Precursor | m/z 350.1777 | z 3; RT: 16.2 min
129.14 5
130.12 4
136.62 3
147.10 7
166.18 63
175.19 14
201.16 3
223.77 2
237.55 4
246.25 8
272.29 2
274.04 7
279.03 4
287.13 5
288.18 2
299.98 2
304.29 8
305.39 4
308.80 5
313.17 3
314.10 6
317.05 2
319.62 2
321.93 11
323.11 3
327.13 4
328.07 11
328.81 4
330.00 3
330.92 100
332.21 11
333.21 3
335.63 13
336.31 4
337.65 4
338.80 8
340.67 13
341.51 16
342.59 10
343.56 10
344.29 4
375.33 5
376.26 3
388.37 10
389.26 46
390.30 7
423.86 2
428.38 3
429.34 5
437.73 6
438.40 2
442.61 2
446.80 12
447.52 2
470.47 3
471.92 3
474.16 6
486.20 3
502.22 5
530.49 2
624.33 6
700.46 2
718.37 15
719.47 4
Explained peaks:
y2	272.29
y8	718.37
b3^2	166.18
b4	388.37
b9^2	389.26
a2	147.10
y1 or b2	175.19
y7^2 or b3	330.92
y8 M+1	719.47
Suggested sequence: SSRGASGSSPR
Estimated confidence: 0.75
Measured neutral mass: 1047.511 Da

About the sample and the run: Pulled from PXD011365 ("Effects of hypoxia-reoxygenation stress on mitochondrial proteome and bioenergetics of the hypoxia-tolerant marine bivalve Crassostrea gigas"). Taxon: Magallana gigas. Recorded for this sample: material: gill mitochondria. The digestion used trypsin. Which fragmentation method? CID. Expect fragment mass errors of up to 0.5 m/z.